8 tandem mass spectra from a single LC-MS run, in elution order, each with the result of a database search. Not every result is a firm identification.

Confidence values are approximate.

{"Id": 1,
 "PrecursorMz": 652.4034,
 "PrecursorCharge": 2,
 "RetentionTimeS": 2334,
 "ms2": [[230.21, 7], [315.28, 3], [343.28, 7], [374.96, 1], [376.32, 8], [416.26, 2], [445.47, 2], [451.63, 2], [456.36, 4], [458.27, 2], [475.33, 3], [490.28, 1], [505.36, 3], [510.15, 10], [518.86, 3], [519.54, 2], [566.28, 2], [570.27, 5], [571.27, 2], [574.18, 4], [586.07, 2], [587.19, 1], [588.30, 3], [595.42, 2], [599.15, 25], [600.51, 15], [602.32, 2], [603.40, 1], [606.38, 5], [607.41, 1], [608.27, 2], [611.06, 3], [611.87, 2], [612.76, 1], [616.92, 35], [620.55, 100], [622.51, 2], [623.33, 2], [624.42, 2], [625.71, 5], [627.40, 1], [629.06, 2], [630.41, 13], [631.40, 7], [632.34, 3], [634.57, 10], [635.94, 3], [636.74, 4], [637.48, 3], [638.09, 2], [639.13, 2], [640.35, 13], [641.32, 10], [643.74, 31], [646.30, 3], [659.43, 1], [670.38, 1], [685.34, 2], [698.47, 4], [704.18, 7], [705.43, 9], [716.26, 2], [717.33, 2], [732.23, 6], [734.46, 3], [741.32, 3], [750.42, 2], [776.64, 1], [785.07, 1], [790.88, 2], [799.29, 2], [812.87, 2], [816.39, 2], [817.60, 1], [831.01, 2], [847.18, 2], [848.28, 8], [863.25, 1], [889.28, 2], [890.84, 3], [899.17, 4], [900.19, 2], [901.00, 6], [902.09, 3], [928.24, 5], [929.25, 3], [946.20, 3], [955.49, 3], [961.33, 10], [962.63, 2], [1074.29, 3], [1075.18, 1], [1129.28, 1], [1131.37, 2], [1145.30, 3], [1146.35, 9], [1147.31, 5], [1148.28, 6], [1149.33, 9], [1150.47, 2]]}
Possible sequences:
1. [+229.1629]-LLNQTEK[+229.1629] (prob. 99%)
Labelled peaks:
376.32	y1+
505.36	y2+
606.38	y3+
734.46	y4+
848.28	y5+
961.33	y6+
343.28	b1+
456.36	b2+
570.27	b3+
698.47	b4+
588.30	y3-H2O+
315.28	a1+
643.74	prec-H2O++
571.27	b3+ isotope
607.41	y3+ isotope

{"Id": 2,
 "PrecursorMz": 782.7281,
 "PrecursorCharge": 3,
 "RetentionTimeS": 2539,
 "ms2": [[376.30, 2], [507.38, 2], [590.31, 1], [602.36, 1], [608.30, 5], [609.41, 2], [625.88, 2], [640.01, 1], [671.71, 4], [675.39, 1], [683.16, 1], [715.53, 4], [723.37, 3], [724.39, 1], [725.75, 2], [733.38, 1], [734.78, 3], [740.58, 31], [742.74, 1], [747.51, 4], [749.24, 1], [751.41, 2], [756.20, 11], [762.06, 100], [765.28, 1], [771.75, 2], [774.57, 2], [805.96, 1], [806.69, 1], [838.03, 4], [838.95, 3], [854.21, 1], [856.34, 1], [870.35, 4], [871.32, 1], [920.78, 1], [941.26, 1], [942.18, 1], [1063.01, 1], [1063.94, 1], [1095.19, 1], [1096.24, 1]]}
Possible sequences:
1. [+229.1629]-GRPM[+15.9949]VISSGM[+15.9949]QSMDTMK[+229.1629] (prob. 70%)
2. [+229.1629]-GRPM[+15.9949]VISSGMQSM[+15.9949]DTMK[+229.1629] (prob. 10%)
3. [+229.1629]-GRPMVISSGM[+15.9949]QSM[+15.9949]DTMK[+229.1629] (prob. 10%)
The site of the modification is ambiguous.
Labelled peaks under the best match:
376.30	y1+
608.30	y3+
723.37	y4+
870.35	b14++
671.71	y10-H2O++
715.53	y11-H2O++
609.41	y3+ isotope
724.39	y4+ isotope

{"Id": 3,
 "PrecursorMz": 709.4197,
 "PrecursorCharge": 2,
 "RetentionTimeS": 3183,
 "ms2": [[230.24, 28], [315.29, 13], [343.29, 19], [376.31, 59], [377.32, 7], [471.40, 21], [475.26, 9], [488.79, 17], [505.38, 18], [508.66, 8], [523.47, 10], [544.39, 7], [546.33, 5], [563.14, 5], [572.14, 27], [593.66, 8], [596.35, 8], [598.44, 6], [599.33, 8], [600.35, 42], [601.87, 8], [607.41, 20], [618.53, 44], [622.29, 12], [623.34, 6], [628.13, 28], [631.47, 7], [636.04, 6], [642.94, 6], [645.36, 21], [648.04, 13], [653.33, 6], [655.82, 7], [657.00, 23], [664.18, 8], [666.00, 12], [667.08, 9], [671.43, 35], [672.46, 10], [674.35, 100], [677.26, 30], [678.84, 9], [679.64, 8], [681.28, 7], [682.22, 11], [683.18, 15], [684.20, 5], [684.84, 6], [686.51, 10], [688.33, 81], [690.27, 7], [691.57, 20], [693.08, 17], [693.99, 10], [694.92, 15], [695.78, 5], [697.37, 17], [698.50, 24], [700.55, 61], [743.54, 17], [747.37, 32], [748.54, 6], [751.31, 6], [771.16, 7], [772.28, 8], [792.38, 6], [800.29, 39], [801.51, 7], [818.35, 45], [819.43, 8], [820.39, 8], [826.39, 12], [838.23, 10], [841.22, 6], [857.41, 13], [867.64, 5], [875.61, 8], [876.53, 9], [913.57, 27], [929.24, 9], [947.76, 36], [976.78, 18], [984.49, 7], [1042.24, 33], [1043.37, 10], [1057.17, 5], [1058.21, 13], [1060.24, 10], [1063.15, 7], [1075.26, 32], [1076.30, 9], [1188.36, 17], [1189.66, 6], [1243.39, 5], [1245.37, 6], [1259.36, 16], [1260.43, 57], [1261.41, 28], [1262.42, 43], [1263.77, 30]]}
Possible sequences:
1. [+229.1629]-LQEAELEK[+229.1629] (prob. 99%)
Labelled peaks:
376.31	y1+
505.38	y2+
618.53	y3+
747.37	y4+
818.35	y5+
947.76	y6+
1075.26	y7+
343.29	b1+
471.40	b2+
600.35	b3+
671.43	b4+
800.29	b5+
913.57	b6+
653.33	b4-H2O+
315.29	a1+
700.55	prec-H2O++
377.32	y1+ isotope
672.46	b4+ isotope
748.54	y4+ isotope
819.43	y5+ isotope
1076.30	y7+ isotope

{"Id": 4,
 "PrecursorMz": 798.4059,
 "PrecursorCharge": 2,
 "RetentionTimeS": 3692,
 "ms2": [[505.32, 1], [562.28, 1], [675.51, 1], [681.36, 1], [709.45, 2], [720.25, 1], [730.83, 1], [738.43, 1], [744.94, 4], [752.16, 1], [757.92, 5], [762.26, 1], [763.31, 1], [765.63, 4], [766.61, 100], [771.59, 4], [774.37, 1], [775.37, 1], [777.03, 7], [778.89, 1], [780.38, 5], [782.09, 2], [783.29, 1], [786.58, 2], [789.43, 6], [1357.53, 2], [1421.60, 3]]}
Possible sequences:
1. [+229.1629]-ANFLQNM[+15.9949]IEDR (prob. 90%)
Labelled peaks:
1421.60	b10+
789.43	prec-H2O++

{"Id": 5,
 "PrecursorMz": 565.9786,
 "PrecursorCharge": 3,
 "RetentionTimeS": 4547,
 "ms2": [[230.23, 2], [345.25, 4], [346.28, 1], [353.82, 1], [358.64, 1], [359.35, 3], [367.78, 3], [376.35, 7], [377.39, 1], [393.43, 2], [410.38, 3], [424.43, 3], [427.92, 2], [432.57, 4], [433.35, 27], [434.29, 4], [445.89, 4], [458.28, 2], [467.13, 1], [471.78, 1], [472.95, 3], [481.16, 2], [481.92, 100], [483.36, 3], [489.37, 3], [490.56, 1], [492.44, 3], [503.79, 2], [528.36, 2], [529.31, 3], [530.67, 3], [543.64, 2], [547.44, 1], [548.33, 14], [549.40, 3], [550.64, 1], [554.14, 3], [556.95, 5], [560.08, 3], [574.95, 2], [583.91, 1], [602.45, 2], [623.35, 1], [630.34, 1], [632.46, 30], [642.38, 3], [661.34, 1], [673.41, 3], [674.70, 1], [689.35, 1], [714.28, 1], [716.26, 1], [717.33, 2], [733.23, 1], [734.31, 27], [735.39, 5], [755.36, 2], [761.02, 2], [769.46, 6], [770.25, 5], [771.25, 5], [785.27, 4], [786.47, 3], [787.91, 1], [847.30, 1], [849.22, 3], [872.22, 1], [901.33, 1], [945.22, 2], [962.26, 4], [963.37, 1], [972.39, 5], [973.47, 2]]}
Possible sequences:
1. [+229.1629]-RGGFSLDWDGK[+229.1629] (prob. 99%)
Labelled peaks:
376.35	y1+
433.35	y2+
548.33	y3+
849.22	y5+
574.95	b8++
632.46	b9++
481.92	y6++ or b7++
734.31	y4+ or b5+
377.39	y1+ isotope
434.29	y2+ isotope
549.40	y3+ isotope

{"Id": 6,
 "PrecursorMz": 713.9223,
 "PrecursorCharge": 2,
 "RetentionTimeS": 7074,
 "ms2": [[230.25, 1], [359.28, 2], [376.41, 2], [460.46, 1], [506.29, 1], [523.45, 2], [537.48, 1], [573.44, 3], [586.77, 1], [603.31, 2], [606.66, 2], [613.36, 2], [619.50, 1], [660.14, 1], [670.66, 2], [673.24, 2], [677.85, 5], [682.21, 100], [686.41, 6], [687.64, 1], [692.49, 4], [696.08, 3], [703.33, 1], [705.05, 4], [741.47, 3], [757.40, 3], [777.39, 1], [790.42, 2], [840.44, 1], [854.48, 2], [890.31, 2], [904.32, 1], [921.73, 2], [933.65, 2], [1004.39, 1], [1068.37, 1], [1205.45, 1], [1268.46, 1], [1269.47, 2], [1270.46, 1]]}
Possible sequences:
1. [+229.1629]-ETLLAM[+15.9949]FK[+229.1629] (prob. 90%)
Labelled peaks:
741.47	y4+
573.44	b3+
686.41	b4+
757.40	b5+
705.05	prec-H2O++

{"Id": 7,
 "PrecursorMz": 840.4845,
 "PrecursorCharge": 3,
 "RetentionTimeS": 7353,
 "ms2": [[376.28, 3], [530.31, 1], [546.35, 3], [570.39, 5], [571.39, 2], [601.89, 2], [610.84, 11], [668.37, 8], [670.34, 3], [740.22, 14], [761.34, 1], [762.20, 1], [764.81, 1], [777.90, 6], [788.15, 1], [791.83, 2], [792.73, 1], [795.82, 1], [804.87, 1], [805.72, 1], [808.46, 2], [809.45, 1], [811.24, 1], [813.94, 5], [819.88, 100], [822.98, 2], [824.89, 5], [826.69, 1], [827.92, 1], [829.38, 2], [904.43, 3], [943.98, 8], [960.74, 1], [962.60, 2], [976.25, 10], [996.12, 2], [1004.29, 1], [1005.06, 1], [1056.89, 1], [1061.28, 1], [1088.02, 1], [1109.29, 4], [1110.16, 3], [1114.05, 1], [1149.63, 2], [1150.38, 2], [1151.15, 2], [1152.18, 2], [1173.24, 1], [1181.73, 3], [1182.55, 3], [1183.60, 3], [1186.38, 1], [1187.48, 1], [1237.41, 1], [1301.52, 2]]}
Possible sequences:
1. [+42.0106]-M[+15.9949]LPLSIK[+229.1629]DDEYK[+229.1629]PPK[+229.1629] (prob. 90%)
Labelled peaks:
376.28	y1+
570.39	y3+
610.84	y6++
668.37	y7++
1109.29	y13++
740.22	y13+++
571.39	y3+ isotope

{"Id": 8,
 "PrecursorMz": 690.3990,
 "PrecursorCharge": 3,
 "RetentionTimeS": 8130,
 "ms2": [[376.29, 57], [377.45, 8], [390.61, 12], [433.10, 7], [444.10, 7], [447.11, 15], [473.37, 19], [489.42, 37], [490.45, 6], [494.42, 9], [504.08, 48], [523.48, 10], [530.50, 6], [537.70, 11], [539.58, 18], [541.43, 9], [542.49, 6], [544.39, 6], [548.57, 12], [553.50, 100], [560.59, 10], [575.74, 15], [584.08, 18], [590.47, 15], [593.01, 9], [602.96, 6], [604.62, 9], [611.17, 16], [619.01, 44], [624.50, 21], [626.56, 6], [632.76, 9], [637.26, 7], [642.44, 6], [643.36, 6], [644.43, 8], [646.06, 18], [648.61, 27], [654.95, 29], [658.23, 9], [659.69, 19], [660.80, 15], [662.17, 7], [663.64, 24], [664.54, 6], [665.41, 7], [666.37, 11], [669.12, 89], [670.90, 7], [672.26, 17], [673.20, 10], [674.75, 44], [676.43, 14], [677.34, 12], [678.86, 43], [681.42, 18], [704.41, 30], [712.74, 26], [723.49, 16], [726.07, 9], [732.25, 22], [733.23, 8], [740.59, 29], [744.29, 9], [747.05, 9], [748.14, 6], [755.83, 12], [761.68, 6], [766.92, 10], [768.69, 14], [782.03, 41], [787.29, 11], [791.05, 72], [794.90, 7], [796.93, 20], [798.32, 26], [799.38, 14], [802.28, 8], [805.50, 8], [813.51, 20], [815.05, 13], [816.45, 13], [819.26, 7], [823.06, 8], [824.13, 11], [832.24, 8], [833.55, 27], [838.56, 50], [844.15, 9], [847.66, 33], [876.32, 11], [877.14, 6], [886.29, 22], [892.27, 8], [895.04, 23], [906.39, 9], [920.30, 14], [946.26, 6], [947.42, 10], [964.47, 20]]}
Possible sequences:
1. [+229.1629]-LIHADINVMENTIK[+229.1629] (prob. 99%)
Labelled peaks:
376.29	y1+
489.42	y2+
590.47	y3+
704.41	y4+
833.55	y5+
964.47	y6+
646.06	y9++
504.08	b7++
553.50	b8++
619.01	b9++
740.59	b11++
791.05	b12++
847.66	b13++
816.45	y5-NH3+
782.03	b12-H2O++
838.56	b13-H2O++
377.45	y1+ isotope
490.45	y2+ isotope

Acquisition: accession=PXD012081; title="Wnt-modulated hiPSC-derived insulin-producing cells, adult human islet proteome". The sample analysed here came from Homo sapiens. Recorded for this sample: run type: fraction series; material: hiPSC-derived pancreatic endocrine cells and adult pancreatic islets (mixed in TMT pool); extract: basic pH reversed-phase peptide fraction. Protein cleavage by trypsin. Acquisition details: instrument Orbitrap Fusion, fragmentation CID. Fragment m/z values are accurate only to about 0.5.